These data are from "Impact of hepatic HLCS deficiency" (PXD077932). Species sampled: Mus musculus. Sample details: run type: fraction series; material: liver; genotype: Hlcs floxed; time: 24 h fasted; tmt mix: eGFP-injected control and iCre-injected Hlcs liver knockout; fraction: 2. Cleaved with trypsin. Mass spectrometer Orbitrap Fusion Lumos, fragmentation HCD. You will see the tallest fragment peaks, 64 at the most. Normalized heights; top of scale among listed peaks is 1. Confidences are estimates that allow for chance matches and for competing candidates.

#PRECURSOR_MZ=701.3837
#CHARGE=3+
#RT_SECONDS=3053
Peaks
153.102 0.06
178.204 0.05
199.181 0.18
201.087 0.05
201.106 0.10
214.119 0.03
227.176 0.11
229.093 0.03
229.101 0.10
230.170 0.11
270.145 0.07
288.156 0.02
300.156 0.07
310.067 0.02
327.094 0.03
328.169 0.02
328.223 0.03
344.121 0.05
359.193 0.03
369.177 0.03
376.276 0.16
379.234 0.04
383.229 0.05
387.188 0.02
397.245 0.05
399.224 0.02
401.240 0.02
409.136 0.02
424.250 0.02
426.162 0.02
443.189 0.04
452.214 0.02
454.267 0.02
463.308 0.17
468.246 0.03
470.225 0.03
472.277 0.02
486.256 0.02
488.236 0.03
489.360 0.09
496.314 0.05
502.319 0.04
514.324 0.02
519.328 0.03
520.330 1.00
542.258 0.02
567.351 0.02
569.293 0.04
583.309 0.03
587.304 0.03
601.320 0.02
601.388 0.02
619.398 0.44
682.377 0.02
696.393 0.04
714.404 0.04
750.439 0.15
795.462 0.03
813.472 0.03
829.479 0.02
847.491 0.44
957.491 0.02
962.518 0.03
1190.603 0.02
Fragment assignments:
* 376.276 = y1
* 463.308 = y2
* 520.330 = y3
* 619.398 = y4
* 750.439 = y5
* 847.491 = y6
* 424.250 = y6(2+)
* 962.518 = y7
* 1190.603 = y9
* 227.176 = b2
* 328.223 = b3
* 514.324 = b5
* 714.404 = b7
* 813.472 = b8
* 502.319 = y3-H2O
* 601.388 = y4-H2O
* 829.479 = y6-H2O
* 397.245 = b4-H2O
* 496.314 = b5-H2O
* 567.351 = b6-H2O
* 696.393 = b7-H2O
* 795.462 = b8-H2O
* 199.181 = a2
* 201.087 = AE internal
* 201.106 = PM-CO internal
* 214.119 = VN internal
* 229.093 = NN internal
* 229.101 = PM internal
* 270.145 = TSV-H2O internal
* 288.156 = TSV internal
* 300.156 = VAE internal
* 328.169 = PMV internal
* 344.121 = NND internal
* 359.193 = TSVA internal
* 387.188 = SVAE internal
* 399.224 = VAEV internal
* 401.240 = ITSV internal
* 443.189 = VNND internal
* 230.170 = intact tag
ID: LITSVAEVVNNDPMVGSK(+229.16)
How sure: near certain
Modified residues: a TMT 6/10/11-plex tag on K18
Mass error: +0.0 ppm
Cleavages seen: 13 of 17
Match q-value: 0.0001
Order taken from the database: S4-V5, A6-E7